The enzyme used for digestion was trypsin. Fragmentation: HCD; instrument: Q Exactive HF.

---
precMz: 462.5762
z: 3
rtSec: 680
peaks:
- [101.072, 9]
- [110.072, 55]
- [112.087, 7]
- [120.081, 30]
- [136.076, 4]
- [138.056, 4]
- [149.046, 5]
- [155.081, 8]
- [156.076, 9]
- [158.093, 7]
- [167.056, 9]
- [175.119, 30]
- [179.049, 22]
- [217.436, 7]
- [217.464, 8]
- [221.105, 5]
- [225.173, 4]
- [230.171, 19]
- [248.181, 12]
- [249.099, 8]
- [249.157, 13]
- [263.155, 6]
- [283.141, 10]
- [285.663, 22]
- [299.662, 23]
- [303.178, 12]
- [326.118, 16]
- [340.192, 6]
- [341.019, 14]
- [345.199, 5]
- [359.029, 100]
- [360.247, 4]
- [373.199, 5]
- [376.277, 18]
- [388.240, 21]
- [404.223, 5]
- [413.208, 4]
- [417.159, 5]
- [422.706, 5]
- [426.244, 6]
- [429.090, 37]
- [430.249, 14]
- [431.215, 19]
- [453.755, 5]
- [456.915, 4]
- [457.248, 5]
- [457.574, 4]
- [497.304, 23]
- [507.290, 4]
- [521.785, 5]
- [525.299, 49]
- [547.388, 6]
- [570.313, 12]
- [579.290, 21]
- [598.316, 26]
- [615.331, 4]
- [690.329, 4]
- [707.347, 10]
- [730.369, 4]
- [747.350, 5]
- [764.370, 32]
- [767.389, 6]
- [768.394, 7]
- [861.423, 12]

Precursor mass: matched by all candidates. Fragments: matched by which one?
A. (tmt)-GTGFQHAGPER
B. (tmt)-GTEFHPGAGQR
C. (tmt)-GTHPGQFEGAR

C, which is (tmt)-GTHPGQFEGAR. The counts of b and y ions that match are 2 for A, 3 for B and 12 for C.

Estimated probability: 0.99
What each peak is: 101.072 = Q immonium | 110.072 = H immonium | 112.087 = R-NH3 immonium | 120.081 = F immonium | 155.081 = internal PG | 158.093 = y1-NH3 | 175.119 = y1 | 230.171 = whole tag | 263.155 = b3^2+ | 283.141 = internal PGQ | 303.178 = y3 | 340.192 = b5^2+ | 360.247 = a2 | 388.240 = b2 | 404.223 = b6^2+ | 422.706 = y8-NH3^2+ | 431.215 = y8^2+ | 497.304 = a3 | 507.290 = b3-H2O | 525.299 = b3 | 579.290 = y5 | 690.329 = y6-NH3 | 707.347 = y6 | 747.350 = y7-NH3 | 764.370 = y7 | 861.423 = y8